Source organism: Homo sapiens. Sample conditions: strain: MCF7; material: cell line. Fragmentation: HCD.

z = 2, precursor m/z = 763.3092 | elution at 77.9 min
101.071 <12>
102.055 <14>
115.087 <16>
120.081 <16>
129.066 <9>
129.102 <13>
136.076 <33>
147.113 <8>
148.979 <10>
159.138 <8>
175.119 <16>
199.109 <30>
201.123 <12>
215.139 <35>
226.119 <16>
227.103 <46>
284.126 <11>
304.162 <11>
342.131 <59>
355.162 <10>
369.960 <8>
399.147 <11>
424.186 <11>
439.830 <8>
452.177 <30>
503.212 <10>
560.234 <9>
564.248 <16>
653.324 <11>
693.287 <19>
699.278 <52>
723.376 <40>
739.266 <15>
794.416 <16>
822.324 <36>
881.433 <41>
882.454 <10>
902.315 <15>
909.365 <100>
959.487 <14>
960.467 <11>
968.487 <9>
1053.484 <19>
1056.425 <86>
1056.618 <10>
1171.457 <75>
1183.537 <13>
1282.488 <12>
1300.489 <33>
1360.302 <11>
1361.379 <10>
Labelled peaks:
a2: 101.071
immonium E: 102.055
immonium F: 120.081
b2: 129.066
y1: 175.119
PE-CO internal: 199.109
b3: 226.119
PE internal: 227.103
GPE internal: 284.126
y2: 304.162
PED internal: 342.131
b4: 355.162
b5-H2O: 452.177
y4: 564.248
y5: 693.287
y11²⁺: 699.278
y6: 822.324
y7: 909.365
y8: 1056.425
y9: 1171.457
y10-H2O: 1282.488
y10: 1300.489
Possible sequences:
1) AGPEDFSEEEMER (confidence 99%)
Chemical formula: C62H92N16O27S; Calculated monoisotopic mass: 1524.6039 Da; Precursor mass error: -0.0 ppm; Source protein: Protein HGH1 homolog (HGH1, Q9BTY7); Location: 253-265; Protein's organism: Homo sapiens; Residues whose order the peaks leave open: A1-G2, E10-M11